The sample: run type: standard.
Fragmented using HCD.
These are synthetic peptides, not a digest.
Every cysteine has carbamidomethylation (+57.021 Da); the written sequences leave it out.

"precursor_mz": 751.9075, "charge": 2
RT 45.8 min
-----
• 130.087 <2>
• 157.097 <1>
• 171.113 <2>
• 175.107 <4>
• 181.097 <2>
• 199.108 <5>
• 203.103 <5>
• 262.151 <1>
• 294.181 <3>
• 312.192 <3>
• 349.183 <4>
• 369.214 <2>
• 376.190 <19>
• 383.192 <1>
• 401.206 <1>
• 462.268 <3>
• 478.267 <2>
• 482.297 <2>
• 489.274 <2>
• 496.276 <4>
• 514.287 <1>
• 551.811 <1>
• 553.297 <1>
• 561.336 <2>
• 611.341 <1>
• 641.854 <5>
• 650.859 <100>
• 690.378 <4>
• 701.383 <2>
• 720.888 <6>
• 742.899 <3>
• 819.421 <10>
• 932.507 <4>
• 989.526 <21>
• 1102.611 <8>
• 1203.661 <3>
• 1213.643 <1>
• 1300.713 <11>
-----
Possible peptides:
#1 TTPTLGLEEVLSSR (secure, 99%)
Elemental formula: C64H111N17O24; Theoretical neutral mass: 1501.7988 Da; Mass error: +1.1 ppm; Neutral mass: 1501.800 Da
Fragment annotation: {"internal LG": 171.11, "a2": 175.11, "internal TP-18": 181.10, "internal TP": 199.11, "b2": 203.10, "y2": 262.15, "internal PTL-18": 294.18, "internal PTL": 312.19, "y3": 349.18, "internal PTLG": 369.21, "b4-18": 383.19, "b4": 401.21, "y4": 462.27, "internal PTLGL": 482.30, "b5-18": 496.28, "b5": 514.29, "y10(2+)": 551.81, "b6-18": 553.30, "y5": 561.34, "internal PTLGLE": 611.34, "y12-18(2+)": 641.85, "y12(2+)": 650.86, "y6": 690.38, "y13(2+)": 701.38, "parent-18(2+)": 742.90, "y7": 819.42, "y8": 932.51, "y9": 989.53, "y10": 1102.61, "y11": 1203.66, "y12": 1300.71}